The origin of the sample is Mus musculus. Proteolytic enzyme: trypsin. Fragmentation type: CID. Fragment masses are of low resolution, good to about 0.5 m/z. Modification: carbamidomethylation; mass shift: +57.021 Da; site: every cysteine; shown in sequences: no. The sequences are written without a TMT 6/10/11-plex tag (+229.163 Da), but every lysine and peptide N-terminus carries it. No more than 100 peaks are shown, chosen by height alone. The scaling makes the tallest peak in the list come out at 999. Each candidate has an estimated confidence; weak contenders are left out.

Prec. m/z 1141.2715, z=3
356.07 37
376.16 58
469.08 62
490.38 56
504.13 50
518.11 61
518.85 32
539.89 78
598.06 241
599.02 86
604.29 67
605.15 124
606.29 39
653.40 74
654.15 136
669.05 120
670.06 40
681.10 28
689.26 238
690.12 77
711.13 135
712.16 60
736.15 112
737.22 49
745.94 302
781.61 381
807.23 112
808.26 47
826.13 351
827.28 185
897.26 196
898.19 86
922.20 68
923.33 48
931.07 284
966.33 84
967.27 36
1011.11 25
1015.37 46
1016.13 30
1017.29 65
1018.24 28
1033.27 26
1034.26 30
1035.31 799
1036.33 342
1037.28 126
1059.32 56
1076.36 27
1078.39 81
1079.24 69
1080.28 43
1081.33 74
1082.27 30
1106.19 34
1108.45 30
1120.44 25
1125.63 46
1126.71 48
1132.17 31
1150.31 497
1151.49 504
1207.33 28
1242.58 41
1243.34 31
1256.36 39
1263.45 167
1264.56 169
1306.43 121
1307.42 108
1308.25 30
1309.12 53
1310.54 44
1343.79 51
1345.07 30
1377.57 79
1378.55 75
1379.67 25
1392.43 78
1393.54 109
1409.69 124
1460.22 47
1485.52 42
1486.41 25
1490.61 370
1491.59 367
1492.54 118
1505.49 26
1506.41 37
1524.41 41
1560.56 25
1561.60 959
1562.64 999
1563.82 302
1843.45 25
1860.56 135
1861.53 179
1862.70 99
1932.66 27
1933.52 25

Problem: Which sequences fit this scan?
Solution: GPAPELQGVEVALAPEELELDPMAMTQK (prob. 0.99)

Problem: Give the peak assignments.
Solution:
356.07,a2
376.16,y1
504.13,y2
518.11,y7²⁺
605.15,y3
606.29,y3 M+1
681.10,b5
689.26,b12²⁺
736.15,y4
737.22,y4 M+1
745.94,b13²⁺
781.61,b14²⁺
807.23,y5
808.26,y5 M+1
931.07,y14²⁺
966.33,y15²⁺
1015.37,b18²⁺
1017.29,y7-H2O
1018.24,y7-H2O M+1
1035.31,y7
1036.33,y7 M+1
1078.39,b9
1079.24,b9 M+1
1150.31,y8
1207.33,b10
1242.58,b22²⁺
1263.45,y9
1306.43,b11
1307.42,b11 M+1
1377.57,b12
1378.55,b12 M+1
1392.43,y10
1409.69,b25²⁺
1490.61,b13
1491.59,b13 M+1
1505.49,y11
1561.60,b14
1562.64,b14 M+1

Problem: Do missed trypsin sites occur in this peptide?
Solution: No.

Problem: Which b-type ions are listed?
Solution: b5, b9, b10, b11, b12, b13, b14, b18, b22 and b25.

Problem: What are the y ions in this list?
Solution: y1, y2, y3, y4, y5, y7, y8, y9, y10, y11, y14 and y15.